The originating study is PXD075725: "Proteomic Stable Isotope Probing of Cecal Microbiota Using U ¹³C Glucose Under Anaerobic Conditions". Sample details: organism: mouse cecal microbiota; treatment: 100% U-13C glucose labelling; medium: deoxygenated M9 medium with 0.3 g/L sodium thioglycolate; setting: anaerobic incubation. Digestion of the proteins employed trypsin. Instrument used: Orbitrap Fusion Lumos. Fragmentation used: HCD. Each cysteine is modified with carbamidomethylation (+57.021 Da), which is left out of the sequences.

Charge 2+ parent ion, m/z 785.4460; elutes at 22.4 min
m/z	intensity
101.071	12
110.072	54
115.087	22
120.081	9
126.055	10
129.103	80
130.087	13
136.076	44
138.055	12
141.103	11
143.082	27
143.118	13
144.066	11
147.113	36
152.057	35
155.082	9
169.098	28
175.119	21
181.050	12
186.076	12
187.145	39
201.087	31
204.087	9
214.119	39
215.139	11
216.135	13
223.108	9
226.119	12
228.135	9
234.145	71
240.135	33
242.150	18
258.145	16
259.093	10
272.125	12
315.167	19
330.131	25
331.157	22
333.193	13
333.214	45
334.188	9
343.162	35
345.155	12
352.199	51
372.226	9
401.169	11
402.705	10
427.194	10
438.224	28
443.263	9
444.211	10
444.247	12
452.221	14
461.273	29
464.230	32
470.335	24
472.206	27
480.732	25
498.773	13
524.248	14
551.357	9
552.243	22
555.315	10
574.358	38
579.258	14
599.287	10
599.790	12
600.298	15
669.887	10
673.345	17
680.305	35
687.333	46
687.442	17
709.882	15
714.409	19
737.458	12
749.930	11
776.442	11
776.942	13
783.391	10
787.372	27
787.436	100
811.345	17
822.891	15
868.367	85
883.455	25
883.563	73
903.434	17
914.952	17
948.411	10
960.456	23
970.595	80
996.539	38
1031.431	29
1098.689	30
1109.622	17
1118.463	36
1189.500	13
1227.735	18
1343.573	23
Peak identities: 147.113 [y1], 234.145 [y2], 333.214 [y3], 461.273 [y4], 574.358 [y5], 687.442 [y6], 883.563 [y8], 970.595 [y9], 1098.689 [y10], 1227.735 [y11], 714.409 [y13^2], 749.930 [y14^2], 143.082 [b2], 214.119 [b3], 343.162 [b4], 472.206 [b5], 600.298 [b6], 687.333 [b7], 883.455 [b9], 996.539 [b10], 498.773 [b10^2], 1109.622 [b11], 555.315 [b11^2], 129.103 [y1-18], 130.087 [y1-17], 216.135 [y2-18], 443.263 [y4-18], 444.247 [y4-17], 669.887 [y12-18^2], 115.087 [a2], 315.167 [a4], 444.211 [a5], 776.442 [parent-18^2], 776.942 [parent-17^2], 272.125 [internal AAE], 330.131 [internal AEE], 401.169 [internal AAEE], 551.357 [internal PVILQ], 101.071 [Q immonium]
Sequence: AAAEEKSPVILQVSK (99%)
Modified residues: none | Elemental formula: C69H120N18O23 | Theoretical neutral mass: 1568.8774 Da | Cleavages seen: 13 of 14 | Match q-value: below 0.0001 | Precursor neutral mass: 1568.877 Da | Stretches of unproven order: P8-V9